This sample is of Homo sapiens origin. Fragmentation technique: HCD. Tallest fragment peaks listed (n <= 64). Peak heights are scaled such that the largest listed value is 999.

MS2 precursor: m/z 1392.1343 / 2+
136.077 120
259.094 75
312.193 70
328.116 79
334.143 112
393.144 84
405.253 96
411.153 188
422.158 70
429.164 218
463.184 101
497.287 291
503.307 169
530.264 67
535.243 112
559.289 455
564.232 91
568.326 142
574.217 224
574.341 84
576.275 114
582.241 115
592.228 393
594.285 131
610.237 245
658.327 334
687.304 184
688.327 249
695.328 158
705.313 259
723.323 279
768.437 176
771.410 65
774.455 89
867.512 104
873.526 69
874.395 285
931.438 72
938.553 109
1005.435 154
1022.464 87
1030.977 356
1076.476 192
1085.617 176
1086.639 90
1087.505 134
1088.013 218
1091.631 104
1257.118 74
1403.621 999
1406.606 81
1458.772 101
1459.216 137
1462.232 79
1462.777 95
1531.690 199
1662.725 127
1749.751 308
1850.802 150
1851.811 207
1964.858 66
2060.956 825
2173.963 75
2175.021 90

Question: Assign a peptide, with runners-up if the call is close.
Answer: EESTYLPLTSMQPTEAMGEEPSRAE
Estimated confidence: 99%

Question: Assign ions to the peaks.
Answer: {"136.077": "Imm-Y", "259.094": "b2", "312.193": "internal PLT", "328.116": "b3-H2O", "429.164": "b4-H2O", "530.264": "internal PLTSM", "559.289": "y5", "582.241": "a5", "592.228": "b5-H2O", "610.237": "b5", "658.327": "internal PLTSMQ", "688.327": "y6", "695.328": "a6", "705.313": "b6-H2O", "723.323": "b6", "874.395": "y8", "1005.435": "y9", "1022.464": "y19-NH3++", "1030.977": "y19++", "1076.476": "y10", "1087.505": "y20++", "1088.013": "y20++ isotope", "1403.621": "y13", "1531.690": "y14", "1662.725": "y15", "1749.751": "y16", "1850.802": "y17", "1851.811": "y17 isotope", "2060.956": "y19"}

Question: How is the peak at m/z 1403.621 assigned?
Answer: The annotation at m/z 1403.621 is y13, which stands for the last 13 residues (PTEAMGEEPSRAE), charge 1+.

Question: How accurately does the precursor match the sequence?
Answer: m/z calculated: 1392.1229. Resulting error: +8.2 ppm.